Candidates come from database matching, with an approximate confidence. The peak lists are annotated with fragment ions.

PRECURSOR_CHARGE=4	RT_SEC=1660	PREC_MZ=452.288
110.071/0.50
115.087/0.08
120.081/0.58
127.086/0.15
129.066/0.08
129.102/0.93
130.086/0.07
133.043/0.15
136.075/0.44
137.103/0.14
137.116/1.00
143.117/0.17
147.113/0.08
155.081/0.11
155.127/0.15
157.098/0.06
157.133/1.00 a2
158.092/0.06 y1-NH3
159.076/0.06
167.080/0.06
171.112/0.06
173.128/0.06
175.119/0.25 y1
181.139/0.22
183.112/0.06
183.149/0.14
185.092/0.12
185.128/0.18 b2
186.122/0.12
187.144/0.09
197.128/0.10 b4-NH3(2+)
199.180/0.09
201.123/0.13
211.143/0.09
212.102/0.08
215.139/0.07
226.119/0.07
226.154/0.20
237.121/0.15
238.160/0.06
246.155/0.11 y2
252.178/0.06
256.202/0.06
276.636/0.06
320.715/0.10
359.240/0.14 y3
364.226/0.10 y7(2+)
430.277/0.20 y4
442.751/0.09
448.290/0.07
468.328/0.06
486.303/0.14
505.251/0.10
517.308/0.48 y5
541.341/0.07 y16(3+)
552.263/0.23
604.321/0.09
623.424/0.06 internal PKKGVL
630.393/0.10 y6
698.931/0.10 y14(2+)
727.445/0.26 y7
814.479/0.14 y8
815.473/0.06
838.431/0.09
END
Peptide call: ALPKKGVLGKSPLSALAR, 99%
PTMs: none
Chemical formula: C82H148N24O21
Monoisotopic mass: 1805.1251 Da
Matched intensity: 30%
Bonds covered: 10 of 17
From protein: Myb-binding protein 1A (MYBBP1A, Q9BQG0)
Position in protein: 1280-1297
Organism: Homo sapiens
Precursor neutral mass: 1805.123 Da

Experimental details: The specimen is from Homo sapiens. Fragmentation technique: HCD.